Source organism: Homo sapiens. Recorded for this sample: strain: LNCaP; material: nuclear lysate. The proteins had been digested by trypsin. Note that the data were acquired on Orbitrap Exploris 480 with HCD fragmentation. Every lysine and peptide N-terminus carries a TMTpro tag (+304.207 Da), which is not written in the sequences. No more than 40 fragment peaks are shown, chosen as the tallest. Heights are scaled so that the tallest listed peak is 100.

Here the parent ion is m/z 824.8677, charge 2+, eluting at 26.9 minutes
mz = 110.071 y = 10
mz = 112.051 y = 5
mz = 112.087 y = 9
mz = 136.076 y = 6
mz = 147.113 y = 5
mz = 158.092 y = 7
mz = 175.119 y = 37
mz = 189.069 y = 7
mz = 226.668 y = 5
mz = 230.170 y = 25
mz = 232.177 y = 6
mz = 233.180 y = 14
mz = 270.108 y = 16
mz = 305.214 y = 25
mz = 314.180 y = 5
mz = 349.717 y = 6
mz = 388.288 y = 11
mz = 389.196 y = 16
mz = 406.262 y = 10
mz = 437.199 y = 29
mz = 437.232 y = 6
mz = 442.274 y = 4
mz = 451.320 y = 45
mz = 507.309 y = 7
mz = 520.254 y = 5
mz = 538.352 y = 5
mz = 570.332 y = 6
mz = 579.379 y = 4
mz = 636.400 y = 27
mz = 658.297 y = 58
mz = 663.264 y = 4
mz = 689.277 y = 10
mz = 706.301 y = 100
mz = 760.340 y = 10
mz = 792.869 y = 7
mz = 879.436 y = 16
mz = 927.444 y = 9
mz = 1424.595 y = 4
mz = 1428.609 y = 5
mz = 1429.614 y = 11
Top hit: TTSSM(+15.99)DPGDMMR (probable)
Mods: oxidation on M5
Monoisotopic mass: 1647.7227 Da
Error: -1.1 ppm
Intensity explained: 46%
Species: Homo sapiens
Neutral mass: 1647.721 Da
Order taken from the database: S3-D6, P7-D9
Marked peaks: y1 at 175.119; y3 at 437.199; y6 at 706.301; b1 at 406.262; b2 at 507.309; y1-17 at 158.092; y6-17 at 689.277; b6-64 at 879.436; prec-64^2 at 792.869; internal DPG at 270.108; immonium R-17 at 112.087; tag ion at 305.214